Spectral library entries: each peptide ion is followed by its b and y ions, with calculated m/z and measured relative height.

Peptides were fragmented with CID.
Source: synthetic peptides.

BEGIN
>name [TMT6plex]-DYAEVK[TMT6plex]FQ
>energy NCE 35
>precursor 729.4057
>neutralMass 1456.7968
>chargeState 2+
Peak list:
294.145: 1 y2, 345.197: 38 b1, 508.260: 25 b2, 579.298: 24 b3, 582.837: 100 b6++, 651.403: 39 y3, 656.371: 89 b7++, 708.340: 57 b4
750.471: 37 y4, 807.409: 29 b5, 879.514: 25 y5, 950.551: 30 y6, 1113.614: 37 y7, 1164.667: 3 b6, 1311.735: 2 b7
END

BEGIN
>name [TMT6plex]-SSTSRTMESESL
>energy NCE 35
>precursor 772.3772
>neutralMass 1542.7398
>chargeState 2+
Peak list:
317.202: 5 b1, 348.177: 2 y3, 404.234: 5 b2, 425.235: 16 b6++, 476.724: 4 y8++, 490.755: 7 b7++, 505.282: 5 b3, 520.240: 2 y9++
555.277: 64 b8++, 564.251: 5 y5, 570.764: 5 y10++, 592.314: 5 b4, 598.793: 18 b9++, 614.280: 9 y11++, 663.314: 100 b10++, 695.292: 5 y6
706.830: 98 b11++, 748.415: 20 b5, 849.463: 2 b6, 952.440: 4 y8, 980.503: 4 b7, 1039.472: 7 y9, 1109.546: 9 b8, 1140.520: 7 y10
1196.578: 2 b9, 1227.552: 13 y11, 1325.620: 7 b10
END

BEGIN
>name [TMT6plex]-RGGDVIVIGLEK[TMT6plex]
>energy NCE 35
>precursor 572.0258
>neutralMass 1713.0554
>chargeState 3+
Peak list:
308.174: 24 b4++, 309.705: 4 y3++, 338.216: 1 y4++, 357.708: 7 b5++, 376.276: 28 y1, 394.758: 8 y5++, 414.250: 15 b6++, 444.292: 2 y6++
463.785: 58 b7++, 505.318: 48 y2, 520.327: 100 b8++, 548.837: 84 b9++, 550.368: 18 y8++, 605.379: 44 b10++, 615.341: 2 b4, 618.402: 23 y3
669.901: 33 b11++, 675.424: 76 y4, 714.410: 3 b5, 788.508: 21 y5, 827.494: 9 b6, 887.576: 4 y6, 926.562: 18 b7, 1039.646: 2 b8
1096.668: 3 b9, 1099.729: 3 y8
END

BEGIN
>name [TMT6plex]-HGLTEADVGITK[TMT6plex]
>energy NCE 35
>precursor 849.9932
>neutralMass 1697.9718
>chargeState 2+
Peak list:
367.229: 15 b1, 376.276: 17 y1, 424.251: 12 b2, 477.323: 30 y2, 537.335: 24 b3, 555.293: 1 b9++, 590.407: 7 y3, 638.382: 10 b4
647.429: 38 y4, 662.359: 2 b11++, 746.497: 100 y5, 767.425: 32 b5, 838.462: 11 b6, 861.524: 18 y6, 932.561: 31 y7, 953.489: 99 b7
1052.557: 22 b8, 1061.604: 19 y8, 1109.579: 12 b9, 1162.652: 30 y9, 1222.663: 19 b10, 1275.736: 11 y10, 1323.711: 4 b11, 1332.757: 39 y11
END